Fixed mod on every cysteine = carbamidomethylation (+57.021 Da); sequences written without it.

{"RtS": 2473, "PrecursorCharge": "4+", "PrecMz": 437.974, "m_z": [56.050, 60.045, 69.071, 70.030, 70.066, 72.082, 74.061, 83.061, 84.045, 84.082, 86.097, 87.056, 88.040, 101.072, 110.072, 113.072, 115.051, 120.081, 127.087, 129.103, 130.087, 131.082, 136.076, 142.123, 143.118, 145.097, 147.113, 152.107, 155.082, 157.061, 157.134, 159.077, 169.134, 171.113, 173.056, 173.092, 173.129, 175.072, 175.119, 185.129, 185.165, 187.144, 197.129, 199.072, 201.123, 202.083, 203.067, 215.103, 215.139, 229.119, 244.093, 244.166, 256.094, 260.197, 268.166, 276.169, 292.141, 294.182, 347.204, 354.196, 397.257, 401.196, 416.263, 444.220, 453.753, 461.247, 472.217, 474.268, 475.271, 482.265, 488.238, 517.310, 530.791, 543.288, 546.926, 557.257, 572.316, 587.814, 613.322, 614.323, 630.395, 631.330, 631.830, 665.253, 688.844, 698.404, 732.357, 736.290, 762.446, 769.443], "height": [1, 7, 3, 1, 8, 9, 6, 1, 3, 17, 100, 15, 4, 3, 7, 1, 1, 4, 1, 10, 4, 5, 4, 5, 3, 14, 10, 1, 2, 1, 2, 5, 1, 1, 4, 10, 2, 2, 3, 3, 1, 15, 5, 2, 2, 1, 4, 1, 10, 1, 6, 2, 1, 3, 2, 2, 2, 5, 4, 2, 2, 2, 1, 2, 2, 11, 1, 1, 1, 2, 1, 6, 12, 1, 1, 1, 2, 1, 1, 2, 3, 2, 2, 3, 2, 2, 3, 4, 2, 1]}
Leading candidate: ITASDSNPGHAGMLHIK (confidence 0.99)
PTMs: none | Chemical formula: C74H121N23O24S | Monoisotopic mass: 1747.8676 Da | Bond coverage: 13 of 16 | Organism: Cryptococcus neoformans | Residues whose order the peaks leave open: I1-T2, G12-L14
Peaks accounted for:
Imm-S 60.045
Imm-P 70.066
y1²⁺ 74.061
Imm-K-NH3 84.082
Imm-L/I 86.097
Imm-N 87.056
Imm-D 88.040
Imm-H 110.072
PG-CO internal 127.087
y1-H2O 129.103
y1-NH3 130.087
AS-CO internal 131.082
TA-CO internal 145.097
y1 147.113
PG internal 155.082
AS internal 159.077
TA internal 173.092
SD-CO internal 175.072
a2 187.144
b2-H2O 197.129
SN internal 202.083
SD internal 203.067
b2 215.139
y2 260.197
b3-H2O 268.166
PGH internal 292.141
y10³⁺ 354.196
y3 397.257
y8²⁺ 453.753
y9²⁺ 482.265
b5 488.238
y10²⁺ 530.791
b6-H2O 557.257
y11²⁺ 587.814
y12²⁺ 631.330
y12²⁺+i 631.830
y13²⁺ 688.844
y6 698.404
y14²⁺ 732.357
y7 769.443

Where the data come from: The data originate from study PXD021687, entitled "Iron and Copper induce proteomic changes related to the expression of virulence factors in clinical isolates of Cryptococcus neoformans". Sample source (organism): Cryptococcus neoformans VNI. The sample: strain: clinical isolate 2807 (VNI); material: cytoplasmic protein extract of yeast cells; medium: minimal medium. The digesting enzyme was trypsin. Instrument used: Q Exactive HF.